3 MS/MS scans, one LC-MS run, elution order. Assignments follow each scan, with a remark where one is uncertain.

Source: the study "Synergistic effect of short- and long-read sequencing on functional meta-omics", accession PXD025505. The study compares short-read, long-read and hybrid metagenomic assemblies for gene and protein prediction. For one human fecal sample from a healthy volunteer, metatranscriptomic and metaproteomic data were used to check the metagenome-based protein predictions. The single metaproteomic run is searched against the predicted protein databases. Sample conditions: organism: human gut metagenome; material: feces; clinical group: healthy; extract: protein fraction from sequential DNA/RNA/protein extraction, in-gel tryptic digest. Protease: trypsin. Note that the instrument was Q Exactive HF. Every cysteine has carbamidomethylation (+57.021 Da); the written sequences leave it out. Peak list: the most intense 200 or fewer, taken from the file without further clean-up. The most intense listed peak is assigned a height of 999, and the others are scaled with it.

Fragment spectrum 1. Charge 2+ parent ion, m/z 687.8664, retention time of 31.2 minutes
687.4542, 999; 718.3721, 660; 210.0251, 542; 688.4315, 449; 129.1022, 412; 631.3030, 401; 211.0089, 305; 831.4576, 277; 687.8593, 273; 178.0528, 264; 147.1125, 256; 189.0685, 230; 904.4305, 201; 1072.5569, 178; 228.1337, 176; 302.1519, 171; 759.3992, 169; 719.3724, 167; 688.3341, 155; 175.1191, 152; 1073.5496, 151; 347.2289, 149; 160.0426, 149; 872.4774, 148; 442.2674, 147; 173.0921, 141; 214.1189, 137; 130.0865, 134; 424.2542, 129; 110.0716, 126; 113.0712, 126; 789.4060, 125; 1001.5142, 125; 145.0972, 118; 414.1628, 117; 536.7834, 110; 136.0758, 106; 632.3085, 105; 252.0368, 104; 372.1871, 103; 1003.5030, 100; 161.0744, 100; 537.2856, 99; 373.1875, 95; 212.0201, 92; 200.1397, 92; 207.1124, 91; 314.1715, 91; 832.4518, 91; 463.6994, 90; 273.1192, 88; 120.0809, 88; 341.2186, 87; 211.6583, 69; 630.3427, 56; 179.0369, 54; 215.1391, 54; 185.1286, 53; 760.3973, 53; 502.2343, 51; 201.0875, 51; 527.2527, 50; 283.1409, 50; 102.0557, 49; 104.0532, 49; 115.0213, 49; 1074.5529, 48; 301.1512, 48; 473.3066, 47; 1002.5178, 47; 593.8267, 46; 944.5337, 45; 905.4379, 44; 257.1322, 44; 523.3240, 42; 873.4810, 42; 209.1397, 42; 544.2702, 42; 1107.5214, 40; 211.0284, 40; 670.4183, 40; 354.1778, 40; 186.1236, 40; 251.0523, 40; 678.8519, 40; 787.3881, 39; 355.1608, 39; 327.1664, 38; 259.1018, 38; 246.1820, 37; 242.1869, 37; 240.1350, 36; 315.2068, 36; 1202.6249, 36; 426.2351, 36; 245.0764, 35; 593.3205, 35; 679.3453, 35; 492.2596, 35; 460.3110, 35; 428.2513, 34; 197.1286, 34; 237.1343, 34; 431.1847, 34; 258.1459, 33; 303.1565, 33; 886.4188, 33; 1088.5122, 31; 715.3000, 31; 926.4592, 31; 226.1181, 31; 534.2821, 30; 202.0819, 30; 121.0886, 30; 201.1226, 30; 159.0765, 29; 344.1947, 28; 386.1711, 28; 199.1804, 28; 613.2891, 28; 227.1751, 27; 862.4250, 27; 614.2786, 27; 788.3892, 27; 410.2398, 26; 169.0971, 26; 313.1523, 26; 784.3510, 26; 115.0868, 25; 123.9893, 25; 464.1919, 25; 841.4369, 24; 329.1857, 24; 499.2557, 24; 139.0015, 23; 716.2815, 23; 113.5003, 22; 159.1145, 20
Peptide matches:
1. GMIAEIKPNGTDK via the M+1 peak (prob. 60%)
2. GMLAEIKPNGTDK via the M+1 peak (prob. 30%)
These differ only by I and L, which have the same mass.
Peak annotations for the leading candidate: 102.0557 imm E | 104.0532 imm M | 129.1022 y1-H2O | 130.0865 y1-NH3 | 147.1125 y1 | 161.0744 a2 | 189.0685 b2 | 273.1192 NGT internal | 302.1519 b3 | 303.1565 b3 13C | 314.1715 IAE internal | 442.2674 AEIK internal | 492.2596 y9-H2O++ | 502.2343 b5 | 536.7834 y10++ | 537.2856 y10++ 13C | 593.3205 y11++ | 593.8267 y11++ 13C | 613.2891 y6-H2O | 614.2786 y6-NH3 | 631.3030 y6 | 632.3085 y6 13C | 759.3992 y7 | 760.3973 y7 13C | 872.4774 y8 | 873.4810 y8 13C | 1001.5142 y9 | 1002.5178 y9 13C | 1072.5569 y10

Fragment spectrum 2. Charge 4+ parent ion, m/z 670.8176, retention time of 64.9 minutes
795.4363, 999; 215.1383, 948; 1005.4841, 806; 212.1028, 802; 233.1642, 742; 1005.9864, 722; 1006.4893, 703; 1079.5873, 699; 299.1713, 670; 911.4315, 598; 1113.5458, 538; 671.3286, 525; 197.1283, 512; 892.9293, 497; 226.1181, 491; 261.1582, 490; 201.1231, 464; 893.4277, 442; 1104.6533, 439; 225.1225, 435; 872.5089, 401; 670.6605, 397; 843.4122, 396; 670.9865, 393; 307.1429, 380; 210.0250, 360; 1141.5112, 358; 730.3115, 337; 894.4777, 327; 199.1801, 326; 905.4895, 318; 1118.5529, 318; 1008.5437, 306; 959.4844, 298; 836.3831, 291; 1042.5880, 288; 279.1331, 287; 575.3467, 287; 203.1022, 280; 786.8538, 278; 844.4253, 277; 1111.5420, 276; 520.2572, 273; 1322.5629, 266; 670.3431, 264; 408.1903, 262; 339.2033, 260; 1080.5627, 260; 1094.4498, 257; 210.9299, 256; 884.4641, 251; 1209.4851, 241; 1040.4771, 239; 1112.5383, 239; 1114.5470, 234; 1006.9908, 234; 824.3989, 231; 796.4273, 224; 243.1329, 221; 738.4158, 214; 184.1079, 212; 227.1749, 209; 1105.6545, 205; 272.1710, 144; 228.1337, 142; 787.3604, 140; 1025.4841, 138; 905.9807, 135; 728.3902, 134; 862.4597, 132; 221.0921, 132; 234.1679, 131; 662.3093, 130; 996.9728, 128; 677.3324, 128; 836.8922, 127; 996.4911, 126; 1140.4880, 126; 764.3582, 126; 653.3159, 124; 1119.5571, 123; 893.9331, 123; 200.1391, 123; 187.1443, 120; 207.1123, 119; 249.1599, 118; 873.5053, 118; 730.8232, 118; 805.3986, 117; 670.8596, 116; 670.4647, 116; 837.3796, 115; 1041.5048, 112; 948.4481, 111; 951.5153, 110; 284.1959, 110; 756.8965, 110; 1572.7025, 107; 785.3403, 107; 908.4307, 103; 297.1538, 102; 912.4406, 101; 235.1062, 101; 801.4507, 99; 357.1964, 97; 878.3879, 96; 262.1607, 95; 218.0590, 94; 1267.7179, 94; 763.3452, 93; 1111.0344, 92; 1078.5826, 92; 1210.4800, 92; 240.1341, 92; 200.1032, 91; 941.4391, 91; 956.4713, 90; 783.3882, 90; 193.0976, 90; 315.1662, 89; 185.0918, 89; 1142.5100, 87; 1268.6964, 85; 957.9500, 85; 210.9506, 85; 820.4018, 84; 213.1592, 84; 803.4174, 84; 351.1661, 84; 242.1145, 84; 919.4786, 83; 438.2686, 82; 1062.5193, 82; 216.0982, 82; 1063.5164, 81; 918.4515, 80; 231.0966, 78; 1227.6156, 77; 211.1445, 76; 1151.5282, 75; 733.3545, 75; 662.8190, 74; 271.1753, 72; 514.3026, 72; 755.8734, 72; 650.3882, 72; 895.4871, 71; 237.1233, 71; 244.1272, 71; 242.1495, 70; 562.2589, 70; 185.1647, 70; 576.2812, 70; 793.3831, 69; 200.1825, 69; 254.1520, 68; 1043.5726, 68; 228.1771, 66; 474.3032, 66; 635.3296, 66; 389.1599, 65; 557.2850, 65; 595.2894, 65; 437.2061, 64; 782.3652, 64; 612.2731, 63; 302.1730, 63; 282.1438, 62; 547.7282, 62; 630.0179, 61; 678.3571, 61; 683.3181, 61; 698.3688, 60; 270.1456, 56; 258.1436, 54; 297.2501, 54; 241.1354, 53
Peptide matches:
1. ELGCAHPEIVLHLDHGDTFETCK via the M+2 peak (prob. 99%)
Peak annotations: 215.1383 a2 | 225.1225 b2-H2O | 243.1329 b2 | 282.1438 b3-H2O | 307.1429 y2 | 408.1903 y3 | 547.7282 y9++ | 730.3115 y12++ | 785.3403 y6 | 786.8538 y13++ | 787.3604 y13++ 13C | 836.3831 y14++ | 836.8922 y14++ 13C | 892.9293 y15++ | 893.4277 y15++ 13C | 893.9331 y15++ 13C2 | 948.4481 y16-H2O++ | 996.9728 y17-H2O++ | 1094.4498 y9 | 1209.4851 y10 | 1210.4800 y10 13C | 1322.5629 y11 | 1572.7025 y13

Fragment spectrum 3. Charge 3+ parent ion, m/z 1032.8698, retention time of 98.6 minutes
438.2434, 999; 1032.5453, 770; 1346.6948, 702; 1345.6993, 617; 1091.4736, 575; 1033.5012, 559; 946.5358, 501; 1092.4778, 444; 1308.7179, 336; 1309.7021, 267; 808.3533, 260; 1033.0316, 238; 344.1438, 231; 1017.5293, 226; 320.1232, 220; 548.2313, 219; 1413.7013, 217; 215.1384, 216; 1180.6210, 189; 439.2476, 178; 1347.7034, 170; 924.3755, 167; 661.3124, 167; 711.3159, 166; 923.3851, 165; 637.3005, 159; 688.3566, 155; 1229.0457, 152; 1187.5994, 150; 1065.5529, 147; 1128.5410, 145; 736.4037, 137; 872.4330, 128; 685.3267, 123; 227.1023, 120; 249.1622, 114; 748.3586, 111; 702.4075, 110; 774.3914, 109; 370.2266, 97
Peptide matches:
1. DIDFGIYPYTTSSNVIGAYAPIGAGIPGHK via the M+2 peak (prob. 55%)
2. DIDFGIYPYTTSSN[+0.9840]VIGAYAPIGAGIPGHK via the M+1 peak (prob. 5%)
Deamidation and a 13C precursor both add about 1 Da.
Peak annotations for the leading candidate: 320.1232 DFG internal | 344.1438 b3 | 438.2434 y4 | 439.2476 y4 13C | 548.2313 b5 | 661.3124 b6 | 736.4037 y8 | 946.5358 y10 | 1180.6210 y12 | 1308.7179 y14